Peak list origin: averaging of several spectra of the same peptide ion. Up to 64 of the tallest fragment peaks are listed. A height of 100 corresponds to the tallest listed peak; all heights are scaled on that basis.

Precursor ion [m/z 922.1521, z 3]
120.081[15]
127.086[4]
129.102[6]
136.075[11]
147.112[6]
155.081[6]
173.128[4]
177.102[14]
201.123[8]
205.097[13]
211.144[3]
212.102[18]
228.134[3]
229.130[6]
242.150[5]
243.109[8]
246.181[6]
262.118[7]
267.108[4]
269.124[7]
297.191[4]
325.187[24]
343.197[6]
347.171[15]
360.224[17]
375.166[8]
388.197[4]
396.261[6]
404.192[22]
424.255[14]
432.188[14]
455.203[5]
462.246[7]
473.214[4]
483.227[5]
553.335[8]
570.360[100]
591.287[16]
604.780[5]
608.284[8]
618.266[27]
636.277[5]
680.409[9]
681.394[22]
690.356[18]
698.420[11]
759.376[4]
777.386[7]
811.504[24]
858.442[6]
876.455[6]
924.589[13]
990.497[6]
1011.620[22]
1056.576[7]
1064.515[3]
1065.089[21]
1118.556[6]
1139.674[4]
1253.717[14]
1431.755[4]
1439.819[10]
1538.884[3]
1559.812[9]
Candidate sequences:
- GFGPGGYPGGIHEVSVNQSLLQPLNVK: 0.99
Molecular formula: C125H194N34O37; Explained intensity: 78%; Source protein: Keratin, type II cytoskeletal 2 epidermal (KRT2, P35908); Order not fixed by the main ion series: G1-F2, P4-G6, P8-E13, S15-V16, P23-L24
Interpreted peaks: 570.360 -> y5, 618.266 -> b7-H2O, 811.504 -> y7, 325.187 -> internal-PLN, 681.394 -> y6-NH3, 1011.620 -> y9, 1065.089 -> y20²⁺, 212.102 -> internal-GPG, 360.224 -> y3, 591.287 -> internal-PGGIHE, 120.081 -> Imm-F, 177.102 -> a2, 1253.717 -> y11, 424.255 -> internal-PLNV, 205.097 -> b2, 924.589 -> y8, 698.420 -> y6, 136.075 -> Imm-Y, 1439.819 -> y13, 243.109 -> internal-NQ, 608.284 -> a7, 201.123 -> internal-SL, 553.335 -> y5-NH3, 375.166 -> internal-PGGY, 1056.576 -> y20-NH3²⁺, 269.124 -> internal-GPGG, 262.118 -> b3, 462.246 -> internal-PGGIH, 155.081 -> internal-GP, 147.112 -> y1, 129.102 -> y1-H2O, 343.197 -> y3-NH3, 246.181 -> y2, 242.150 -> internal-LQ, 636.277 -> b7, 604.780 -> b13-H2O²⁺, 455.203 -> b6-H2O, 1139.674 -> y10, 267.108 -> internal-HE, 173.128 -> internal-SL-CO, 127.086 -> internal-GP-CO, 473.214 -> b6, 1538.884 -> y14, 211.144 -> internal-PL, 228.134 -> internal-LN

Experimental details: This one is from Homo sapiens. Fragmented using HCD.